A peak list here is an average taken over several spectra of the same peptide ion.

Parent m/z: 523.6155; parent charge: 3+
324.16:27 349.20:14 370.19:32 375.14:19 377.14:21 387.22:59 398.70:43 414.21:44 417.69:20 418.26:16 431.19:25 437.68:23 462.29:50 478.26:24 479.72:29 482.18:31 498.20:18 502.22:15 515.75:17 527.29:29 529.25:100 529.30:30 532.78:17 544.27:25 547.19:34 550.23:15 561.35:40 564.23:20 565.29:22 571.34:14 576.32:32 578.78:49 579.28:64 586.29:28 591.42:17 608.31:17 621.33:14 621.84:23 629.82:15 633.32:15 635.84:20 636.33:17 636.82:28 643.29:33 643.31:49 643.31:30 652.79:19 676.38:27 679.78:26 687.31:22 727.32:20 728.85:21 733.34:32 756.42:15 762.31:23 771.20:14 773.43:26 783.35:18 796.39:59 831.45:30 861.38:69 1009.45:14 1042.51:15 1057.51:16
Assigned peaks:
y3 349.20
y4 462.29
y5 561.35
y6 676.38
y7 773.43
y7^2 387.22
b3 414.21
b4 527.29
b6^2 370.19
b7 796.39
b7^2 398.70
internal-PDGPD 482.18
Potential peptides:
  YLHIPDGPDVLTTK (prob. 0.99)
Elemental formula: C72H113N17O22; Theoretical neutral mass: 1567.8246 Da; Intensity explained: 25%; Bonds covered: 8 of 13; Residues whose order the peaks leave open: Y1-H3, P5-D6, T12-K14

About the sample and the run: The sample under study is from Zea mays. Ion dissociation was performed by CID.